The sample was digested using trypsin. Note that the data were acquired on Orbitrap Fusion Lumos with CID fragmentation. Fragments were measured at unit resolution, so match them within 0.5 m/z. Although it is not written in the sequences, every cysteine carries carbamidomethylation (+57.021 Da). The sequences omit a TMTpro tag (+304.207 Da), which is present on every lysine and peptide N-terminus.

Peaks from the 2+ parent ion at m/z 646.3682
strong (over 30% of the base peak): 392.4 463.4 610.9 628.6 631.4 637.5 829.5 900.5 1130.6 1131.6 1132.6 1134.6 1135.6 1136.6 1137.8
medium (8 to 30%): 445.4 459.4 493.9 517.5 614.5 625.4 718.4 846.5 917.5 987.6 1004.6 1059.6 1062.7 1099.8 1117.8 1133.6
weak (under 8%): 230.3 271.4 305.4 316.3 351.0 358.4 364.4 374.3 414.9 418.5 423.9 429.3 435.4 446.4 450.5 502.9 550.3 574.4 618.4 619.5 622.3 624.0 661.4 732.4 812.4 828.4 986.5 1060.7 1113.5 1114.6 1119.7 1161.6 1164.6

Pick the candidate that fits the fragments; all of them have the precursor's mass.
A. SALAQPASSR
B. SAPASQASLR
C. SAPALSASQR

Answer: B

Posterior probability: 0.99
Labelled peaks:
271.4  y2-NH3
364.4  a1
392.4  b1
429.3  y4-NH3
435.4  a2
445.4  b2-H2O
463.4  b2
574.4  y5
631.4  b4
637.5  prec-H2O++
661.4  y6
718.4  b5
732.4  y7
812.4  y8-NH3
829.5  y8
846.5  b6
900.5  y9
917.5  b7
986.5  b8-H2O
987.6  b8-NH3
1004.6  b8
1099.8  b9-H2O
1117.8  b9